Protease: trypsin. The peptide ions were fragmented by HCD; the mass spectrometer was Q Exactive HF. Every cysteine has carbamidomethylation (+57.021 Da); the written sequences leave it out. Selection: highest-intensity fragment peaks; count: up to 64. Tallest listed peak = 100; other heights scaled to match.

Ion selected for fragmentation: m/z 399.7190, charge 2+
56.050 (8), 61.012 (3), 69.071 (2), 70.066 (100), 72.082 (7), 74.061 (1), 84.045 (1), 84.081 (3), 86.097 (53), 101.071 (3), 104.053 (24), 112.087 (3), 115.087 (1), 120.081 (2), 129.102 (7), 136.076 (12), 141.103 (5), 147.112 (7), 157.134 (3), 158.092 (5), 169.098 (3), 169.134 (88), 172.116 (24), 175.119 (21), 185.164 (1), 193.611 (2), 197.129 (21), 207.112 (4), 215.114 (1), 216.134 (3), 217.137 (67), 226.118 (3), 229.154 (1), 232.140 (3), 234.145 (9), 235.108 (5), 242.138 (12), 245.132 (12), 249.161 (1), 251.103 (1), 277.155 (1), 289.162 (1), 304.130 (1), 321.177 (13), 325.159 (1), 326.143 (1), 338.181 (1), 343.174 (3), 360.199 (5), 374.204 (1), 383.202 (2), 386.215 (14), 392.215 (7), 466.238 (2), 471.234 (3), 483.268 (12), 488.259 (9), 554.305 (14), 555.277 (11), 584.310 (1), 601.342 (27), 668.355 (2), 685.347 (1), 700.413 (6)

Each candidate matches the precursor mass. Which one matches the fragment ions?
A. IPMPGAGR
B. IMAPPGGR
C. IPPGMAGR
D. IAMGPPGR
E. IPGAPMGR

B, i.e. IMAPPGGR.

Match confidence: very strong
Fragment ions: imm. P 70.066, imm. L/I 86.097, imm. M 104.053, imm. R-NH3 112.087, int(AP-CO) 141.103, y1-NH3 158.092, int(AP) 169.098, y1 175.119, y4²⁺ 193.611, y2-NH3 215.114, a2 217.137, y2 232.140, y5²⁺ 242.138, b2 245.132, y3 289.162, y7²⁺ 343.174, y4 386.215, y5-NH3 466.238, y5 483.268, y6 554.305, y7 685.347